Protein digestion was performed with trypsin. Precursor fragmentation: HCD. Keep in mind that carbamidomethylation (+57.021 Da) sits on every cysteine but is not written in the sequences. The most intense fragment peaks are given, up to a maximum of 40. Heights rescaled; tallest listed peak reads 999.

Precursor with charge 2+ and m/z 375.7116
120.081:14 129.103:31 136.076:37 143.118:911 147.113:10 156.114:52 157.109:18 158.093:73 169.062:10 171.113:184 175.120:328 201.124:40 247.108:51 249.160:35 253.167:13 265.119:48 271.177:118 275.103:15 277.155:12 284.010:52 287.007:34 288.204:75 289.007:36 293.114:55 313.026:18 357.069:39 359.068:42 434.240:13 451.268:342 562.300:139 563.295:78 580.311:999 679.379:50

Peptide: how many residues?
Peptide length = 6 residues.

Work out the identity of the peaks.
175.120 (y_1 +R); 288.204 (y_2 +L); 451.268 (y_3 +Y); 580.311 (y_4 +E); 679.379 (y_5 +V); 171.113 (b_2 +AV); 157.109 (y_1-18); 158.093 (y_1-17); 271.177 (y_2-17); 434.240 (y_3-17); 562.300 (y_4-18); 143.118 (a_2); 249.160 (internal-YL-28); 265.119 (internal-EY-28); 275.103 (internal-EY-18); 277.155 (internal-YL); 293.114 (internal-EY); 136.076 (Imm-Y)

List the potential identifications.
1) AVEYLR - 0.98

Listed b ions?
b2.

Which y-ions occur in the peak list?
y1, y2, y3, y4 and y5.

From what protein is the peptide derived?
AP-2 complex subunit alpha-2 (AP2A2, O94973), residues 579 to 584 (shared; other genes: 2).